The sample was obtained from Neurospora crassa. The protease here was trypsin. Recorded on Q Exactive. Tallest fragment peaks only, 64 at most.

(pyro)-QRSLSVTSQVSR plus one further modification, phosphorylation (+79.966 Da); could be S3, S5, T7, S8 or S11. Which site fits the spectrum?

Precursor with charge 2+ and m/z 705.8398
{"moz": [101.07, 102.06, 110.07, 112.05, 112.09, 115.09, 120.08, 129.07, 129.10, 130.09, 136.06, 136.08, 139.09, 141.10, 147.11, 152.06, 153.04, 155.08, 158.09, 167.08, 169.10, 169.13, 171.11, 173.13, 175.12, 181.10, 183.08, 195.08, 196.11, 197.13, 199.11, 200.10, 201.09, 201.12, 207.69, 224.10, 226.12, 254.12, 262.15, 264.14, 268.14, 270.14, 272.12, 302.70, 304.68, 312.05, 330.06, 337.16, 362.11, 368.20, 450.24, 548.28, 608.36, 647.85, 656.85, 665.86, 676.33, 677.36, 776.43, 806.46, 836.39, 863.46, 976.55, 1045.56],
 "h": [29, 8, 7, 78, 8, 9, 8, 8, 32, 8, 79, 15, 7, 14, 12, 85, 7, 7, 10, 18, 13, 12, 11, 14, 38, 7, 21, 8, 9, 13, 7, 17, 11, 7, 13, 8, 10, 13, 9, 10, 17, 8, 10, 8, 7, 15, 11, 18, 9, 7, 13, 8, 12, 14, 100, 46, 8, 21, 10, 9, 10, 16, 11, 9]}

Placement on S3 fits y8 at 863.46 and y9 at 976.55; placement on S5 does not. Checked against y6 at 677.36, y8 at 863.46 and y9 at 976.55: S3 fits, no fit for T7. The fragment evidence, y6 at 677.36, y8 at 863.46 and y9 at 976.55, agrees with S3 but not with S8. The modification is placed on S3, which gives (pyro)-QRS(ph)LSVTSQVSR.

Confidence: almost certain
Fragment assignments: immonium Q at 101.07; immonium R-NH3 at 112.09; y1-NH3 at 158.09; y1 at 175.12; y2 at 262.15; b2 at 268.14; b3-H3PO4 at 337.16; b4-H3PO4 at 450.24; precursor-H3PO4^2 at 656.85; y6 at 677.36; y7 at 776.43; y8 at 863.46; y9 at 976.55; y10-H3PO4 at 1045.56